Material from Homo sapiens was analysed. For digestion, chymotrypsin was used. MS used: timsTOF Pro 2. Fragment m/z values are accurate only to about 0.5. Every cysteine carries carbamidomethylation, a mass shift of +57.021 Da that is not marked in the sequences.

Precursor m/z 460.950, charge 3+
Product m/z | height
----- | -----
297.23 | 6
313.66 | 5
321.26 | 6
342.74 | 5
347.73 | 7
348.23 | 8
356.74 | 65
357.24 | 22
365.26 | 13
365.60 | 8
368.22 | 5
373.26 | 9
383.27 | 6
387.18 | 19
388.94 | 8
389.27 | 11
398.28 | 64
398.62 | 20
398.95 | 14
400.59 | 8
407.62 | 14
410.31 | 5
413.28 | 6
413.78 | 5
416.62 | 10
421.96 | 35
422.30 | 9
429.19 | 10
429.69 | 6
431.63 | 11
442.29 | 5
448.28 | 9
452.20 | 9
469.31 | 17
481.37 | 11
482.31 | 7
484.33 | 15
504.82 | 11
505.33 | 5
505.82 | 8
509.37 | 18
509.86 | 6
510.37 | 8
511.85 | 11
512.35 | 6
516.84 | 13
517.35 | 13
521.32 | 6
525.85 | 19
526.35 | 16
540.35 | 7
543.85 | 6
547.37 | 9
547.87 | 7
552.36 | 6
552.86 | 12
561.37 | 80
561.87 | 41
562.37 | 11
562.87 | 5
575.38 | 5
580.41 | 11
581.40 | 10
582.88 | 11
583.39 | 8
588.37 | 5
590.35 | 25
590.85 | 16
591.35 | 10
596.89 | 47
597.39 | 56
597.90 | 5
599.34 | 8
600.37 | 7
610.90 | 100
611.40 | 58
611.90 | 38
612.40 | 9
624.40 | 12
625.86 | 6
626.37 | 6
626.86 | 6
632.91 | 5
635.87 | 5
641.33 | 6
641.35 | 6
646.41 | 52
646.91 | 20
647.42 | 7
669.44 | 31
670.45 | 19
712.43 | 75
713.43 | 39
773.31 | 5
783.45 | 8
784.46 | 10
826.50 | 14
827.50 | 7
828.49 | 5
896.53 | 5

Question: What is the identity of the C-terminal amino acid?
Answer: A, that is, alanine.

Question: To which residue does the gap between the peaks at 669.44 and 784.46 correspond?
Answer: Difference 115.02, in line with aspartate (D) (residue mass 115.03).

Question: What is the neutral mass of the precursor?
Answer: The value is 1379.828 Da, the product of (m/z − 1.00728) and 3.

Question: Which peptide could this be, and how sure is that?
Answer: ARQKLDPKIAVAA [0.99]

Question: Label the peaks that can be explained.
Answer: 610.90 = b11(2+) | 561.37 = b10(2+) | 712.43 = b6 | 356.74 = b6(2+) | 597.39 = b5 | 646.41 = b12(2+) | 713.43 = b6 M+1 | 669.44 = y7 | 525.85 = b9(2+) | 469.31 = b8(2+) | 484.33 = b4 | 580.41 = b5-17 | 784.46 = y8

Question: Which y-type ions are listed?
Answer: y7 and y8.